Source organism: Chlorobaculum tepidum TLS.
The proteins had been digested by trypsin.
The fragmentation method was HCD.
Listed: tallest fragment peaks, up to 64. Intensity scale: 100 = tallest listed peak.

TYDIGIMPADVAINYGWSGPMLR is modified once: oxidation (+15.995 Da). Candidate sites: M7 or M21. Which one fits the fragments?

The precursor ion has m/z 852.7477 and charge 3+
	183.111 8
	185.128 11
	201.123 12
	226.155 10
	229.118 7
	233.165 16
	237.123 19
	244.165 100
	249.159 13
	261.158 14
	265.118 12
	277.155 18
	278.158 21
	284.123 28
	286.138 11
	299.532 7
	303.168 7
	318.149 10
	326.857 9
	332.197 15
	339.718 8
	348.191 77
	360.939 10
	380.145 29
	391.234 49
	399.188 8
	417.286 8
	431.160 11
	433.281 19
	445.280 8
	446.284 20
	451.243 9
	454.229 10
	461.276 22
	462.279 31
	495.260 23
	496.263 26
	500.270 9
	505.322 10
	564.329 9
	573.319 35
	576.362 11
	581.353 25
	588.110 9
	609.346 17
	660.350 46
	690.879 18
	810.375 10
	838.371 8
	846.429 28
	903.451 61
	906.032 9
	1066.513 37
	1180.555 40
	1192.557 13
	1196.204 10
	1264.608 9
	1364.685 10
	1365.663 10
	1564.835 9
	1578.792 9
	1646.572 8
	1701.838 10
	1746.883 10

The modification lies on M7, hence TYDIGIM[+15.9949]PADVAINYGWSGPMLR. Take y6 at 660.350, y8 at 903.451 and y10 at 1180.555: this evidence fits M7 and not M21.

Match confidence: very strong, 99%
Labelled peaks:
ion	m/z
a2	237.123
b2	265.118
int(PAD)	284.123
int(DIG)	286.138
int(GIM[+15.9949])	318.149
b3	380.145
int(M[+15.9949]PAD)	431.160
int(PADVA)	454.229
y5	573.319
y6	660.350
b7	810.375
y7	846.429
y8	903.451
y9	1066.513
y10	1180.555
b11	1192.557
y12	1364.685